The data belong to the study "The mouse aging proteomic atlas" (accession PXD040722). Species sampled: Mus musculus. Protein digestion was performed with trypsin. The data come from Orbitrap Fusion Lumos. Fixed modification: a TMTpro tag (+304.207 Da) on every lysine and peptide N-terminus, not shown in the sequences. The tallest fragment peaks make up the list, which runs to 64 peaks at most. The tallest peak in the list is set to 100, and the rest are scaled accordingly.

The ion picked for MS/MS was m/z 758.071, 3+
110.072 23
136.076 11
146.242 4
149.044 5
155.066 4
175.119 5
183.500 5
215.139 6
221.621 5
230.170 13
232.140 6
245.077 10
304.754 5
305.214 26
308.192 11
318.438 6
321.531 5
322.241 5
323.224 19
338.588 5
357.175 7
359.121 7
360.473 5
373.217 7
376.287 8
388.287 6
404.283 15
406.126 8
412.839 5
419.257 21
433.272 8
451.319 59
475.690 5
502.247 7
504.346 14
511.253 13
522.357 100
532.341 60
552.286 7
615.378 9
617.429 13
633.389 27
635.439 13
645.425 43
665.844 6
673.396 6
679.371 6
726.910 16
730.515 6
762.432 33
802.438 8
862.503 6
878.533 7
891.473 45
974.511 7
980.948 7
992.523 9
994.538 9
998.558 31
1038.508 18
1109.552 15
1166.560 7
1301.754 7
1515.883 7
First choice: NLTEEM(ox)AGLDENIAK
Match confidence: confident, 99%
Elemental formula: C84[13C]14H164N20[15N]4O34S
Calculated mass: 2271.1914 Da
Cleavages seen: 12 of 14
Precursor neutral mass: 2271.191 Da
Residues whose order the peaks leave open: L9-D10, E11-N12
Labelled peaks: [(215.139, "LT internal"), (245.077, "DE internal"), (305.214, "whole tag"), (357.175, "ENI internal"), (359.121, "DEN internal"), (406.126, "EEM(ox) internal"), (419.257, "b1"), (451.319, "y1"), (504.346, "a2"), (522.357, "y2"), (532.341, "b2"), (615.378, "b3-18"), (617.429, "y3-18"), (633.389, "b3"), (635.439, "y3"), (762.432, "b4"), (878.533, "y5"), (891.473, "b5"), (974.511, "b6-64"), (1038.508, "b6"), (1109.552, "b7"), (1166.560, "b8")]